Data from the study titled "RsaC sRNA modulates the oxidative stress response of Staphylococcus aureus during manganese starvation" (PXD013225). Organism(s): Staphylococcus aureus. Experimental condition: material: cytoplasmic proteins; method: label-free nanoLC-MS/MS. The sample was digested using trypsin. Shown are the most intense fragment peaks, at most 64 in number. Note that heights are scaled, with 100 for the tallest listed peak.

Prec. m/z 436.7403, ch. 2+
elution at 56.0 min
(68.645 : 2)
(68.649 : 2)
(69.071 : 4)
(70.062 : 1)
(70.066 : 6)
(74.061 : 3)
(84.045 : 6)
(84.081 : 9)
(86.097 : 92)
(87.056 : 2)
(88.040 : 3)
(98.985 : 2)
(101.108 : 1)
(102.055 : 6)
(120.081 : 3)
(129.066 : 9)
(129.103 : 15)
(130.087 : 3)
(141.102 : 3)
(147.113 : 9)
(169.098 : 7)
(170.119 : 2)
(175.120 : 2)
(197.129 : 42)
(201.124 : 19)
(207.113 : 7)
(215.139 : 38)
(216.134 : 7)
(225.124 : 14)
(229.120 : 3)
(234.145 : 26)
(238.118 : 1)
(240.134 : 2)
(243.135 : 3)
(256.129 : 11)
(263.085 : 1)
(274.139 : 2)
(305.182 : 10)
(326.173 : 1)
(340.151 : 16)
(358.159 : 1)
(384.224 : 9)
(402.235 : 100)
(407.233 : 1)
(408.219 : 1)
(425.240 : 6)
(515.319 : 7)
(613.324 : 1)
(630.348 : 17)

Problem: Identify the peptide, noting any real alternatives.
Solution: EIDIPASK, 0.99

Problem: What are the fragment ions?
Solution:
- 70.066: P immonium
- 84.045: E-H2O immonium
- 84.081: K-NH3 immonium
- 86.097: L/I immonium
- 88.040: D immonium
- 101.108: K immonium
- 102.055: a1
- 129.103: y1-H2O
- 130.087: y1-NH3
- 141.102: PA-CO internal
- 147.113: y1
- 169.098: PA internal
- 201.124: ID-CO internal
- 215.139: a2
- 216.134: y2-H2O
- 225.124: b2-H2O
- 229.120: ID internal
- 234.145: y2
- 238.118: PAS-H2O internal
- 243.135: b2
- 256.129: PAS internal
- 305.182: y3
- 326.173: DIP internal
- 340.151: b3-H2O
- 358.159: b3
- 384.224: y4-H2O
- 402.235: y4
- 515.319: y5
- 613.324: y6-NH3
- 630.348: y6

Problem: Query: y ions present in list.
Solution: y1, y2, y3, y4, y5 and y6.

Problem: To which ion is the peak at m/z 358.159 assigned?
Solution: The m/z 358.159 peak is b3, meaning the first 3 residues (EID), charge 1+.

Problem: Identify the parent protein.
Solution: DNA-binding protein HU (hup, Q99U17), residues 68 to 75.

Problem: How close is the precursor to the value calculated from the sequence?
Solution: The calculated m/z equals 436.7398; accordingly, the error equals +1.1 ppm.